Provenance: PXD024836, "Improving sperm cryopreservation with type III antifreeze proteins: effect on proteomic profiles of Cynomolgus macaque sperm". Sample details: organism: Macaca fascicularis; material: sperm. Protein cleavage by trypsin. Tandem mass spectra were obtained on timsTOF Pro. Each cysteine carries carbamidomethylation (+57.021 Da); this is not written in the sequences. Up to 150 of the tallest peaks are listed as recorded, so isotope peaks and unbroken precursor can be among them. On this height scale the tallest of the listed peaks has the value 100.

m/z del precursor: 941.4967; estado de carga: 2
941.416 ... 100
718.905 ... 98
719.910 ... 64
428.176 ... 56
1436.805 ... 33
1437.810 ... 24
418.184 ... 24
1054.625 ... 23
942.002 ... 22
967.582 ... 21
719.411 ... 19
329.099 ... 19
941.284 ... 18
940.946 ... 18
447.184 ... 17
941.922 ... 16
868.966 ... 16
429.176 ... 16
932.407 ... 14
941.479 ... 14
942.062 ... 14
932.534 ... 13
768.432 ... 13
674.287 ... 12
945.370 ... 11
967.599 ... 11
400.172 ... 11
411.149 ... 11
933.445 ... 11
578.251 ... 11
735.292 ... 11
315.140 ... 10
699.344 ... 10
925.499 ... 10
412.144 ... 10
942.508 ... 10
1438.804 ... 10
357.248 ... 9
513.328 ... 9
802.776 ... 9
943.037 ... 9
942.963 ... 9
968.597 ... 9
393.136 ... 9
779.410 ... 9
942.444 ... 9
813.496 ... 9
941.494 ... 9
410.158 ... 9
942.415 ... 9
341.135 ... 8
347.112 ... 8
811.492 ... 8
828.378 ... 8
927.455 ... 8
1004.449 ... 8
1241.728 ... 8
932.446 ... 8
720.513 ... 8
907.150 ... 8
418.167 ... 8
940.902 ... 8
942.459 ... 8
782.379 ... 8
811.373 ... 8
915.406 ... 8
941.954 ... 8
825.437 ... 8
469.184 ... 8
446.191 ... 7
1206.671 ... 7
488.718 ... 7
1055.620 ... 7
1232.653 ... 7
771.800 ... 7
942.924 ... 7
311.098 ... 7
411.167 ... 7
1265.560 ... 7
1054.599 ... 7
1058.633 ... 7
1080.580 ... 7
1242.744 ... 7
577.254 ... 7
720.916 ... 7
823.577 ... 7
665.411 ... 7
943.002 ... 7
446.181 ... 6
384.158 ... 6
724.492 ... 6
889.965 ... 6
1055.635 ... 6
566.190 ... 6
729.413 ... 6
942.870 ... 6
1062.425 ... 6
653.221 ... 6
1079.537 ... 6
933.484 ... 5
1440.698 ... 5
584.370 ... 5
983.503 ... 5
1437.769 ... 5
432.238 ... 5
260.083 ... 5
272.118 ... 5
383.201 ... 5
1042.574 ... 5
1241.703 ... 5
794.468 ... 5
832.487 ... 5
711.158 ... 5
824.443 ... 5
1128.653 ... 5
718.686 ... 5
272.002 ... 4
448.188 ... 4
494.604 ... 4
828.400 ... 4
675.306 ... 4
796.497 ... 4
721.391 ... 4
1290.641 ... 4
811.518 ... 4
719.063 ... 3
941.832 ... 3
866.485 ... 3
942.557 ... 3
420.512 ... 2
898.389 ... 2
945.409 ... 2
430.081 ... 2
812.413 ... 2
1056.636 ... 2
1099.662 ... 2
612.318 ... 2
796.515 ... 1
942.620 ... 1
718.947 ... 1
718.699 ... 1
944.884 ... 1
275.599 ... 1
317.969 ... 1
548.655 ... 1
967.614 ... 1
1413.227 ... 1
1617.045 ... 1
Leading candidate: GDSSVPVWSGVNIAGVPLK (confidence 90%)
Modified residues: none
Elemental formula: C85H136N22O26
Cleavage: one end was not made by the enzyme
Peak assignments:
260.083 b3
329.099 b4-H2O
347.112 b4
357.248 y3
383.201 internal-PVW
428.176 b5-H2O
429.176 b5-H2O M+1
446.191 b5
513.328 y5
584.370 y6
718.905 y14++
719.411 y14++ M+1
768.432 y15++
794.468 y8-NH3
811.492 y8
828.378 b8
915.406 b9
941.494 parent++
967.599 y10
968.597 y10 M+1
1054.625 y11
1055.620 y11 M+1
1055.635 y11 M+1
1056.636 y11 M+2
1436.805 y14
1437.810 y14 M+1
1438.804 y14 M+2